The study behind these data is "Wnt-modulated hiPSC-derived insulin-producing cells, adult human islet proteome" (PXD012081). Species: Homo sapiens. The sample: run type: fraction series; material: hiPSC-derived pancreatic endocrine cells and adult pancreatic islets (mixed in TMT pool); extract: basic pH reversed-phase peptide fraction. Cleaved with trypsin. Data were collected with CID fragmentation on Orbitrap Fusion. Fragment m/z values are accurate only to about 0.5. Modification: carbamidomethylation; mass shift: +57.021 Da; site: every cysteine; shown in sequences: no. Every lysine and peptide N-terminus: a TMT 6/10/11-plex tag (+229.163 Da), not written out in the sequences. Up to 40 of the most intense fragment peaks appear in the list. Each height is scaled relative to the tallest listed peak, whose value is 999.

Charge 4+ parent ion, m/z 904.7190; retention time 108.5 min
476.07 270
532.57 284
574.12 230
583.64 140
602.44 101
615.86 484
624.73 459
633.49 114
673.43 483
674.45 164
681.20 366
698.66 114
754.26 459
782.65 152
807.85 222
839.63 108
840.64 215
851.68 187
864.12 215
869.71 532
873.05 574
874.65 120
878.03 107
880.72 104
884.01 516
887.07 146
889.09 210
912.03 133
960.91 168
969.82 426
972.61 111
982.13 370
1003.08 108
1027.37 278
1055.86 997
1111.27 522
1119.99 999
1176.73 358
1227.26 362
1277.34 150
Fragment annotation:
1119.99  y18²⁺
1055.86  y17²⁺
673.43  y4
754.26  b11²⁺
969.82  y15²⁺
982.13  b24³⁺
532.57  b7²⁺
1027.37  y16²⁺
476.07  b6²⁺
674.45  y4 isotope
782.65  b12²⁺ or b19³⁺
1277.34  y21²⁺
912.03  b22³⁺
633.49  b9²⁺
Proposed peptide: SFSM[Oxidation]HDLTTIQGDEPVGQRPYQPLPEAK (fairly high, 90%)
Chemical formula: C154[13C]8H253N39[15N]2O50S; Matched intensity: 44%; Backbone bonds with an ion: 9 of 27; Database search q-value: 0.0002; Protein: Receptor expression-enhancing protein 3 (REEP3, Q6NUK4); Location: 150-177; Taxon: Homo sapiens; Measured neutral mass: 3614.847 Da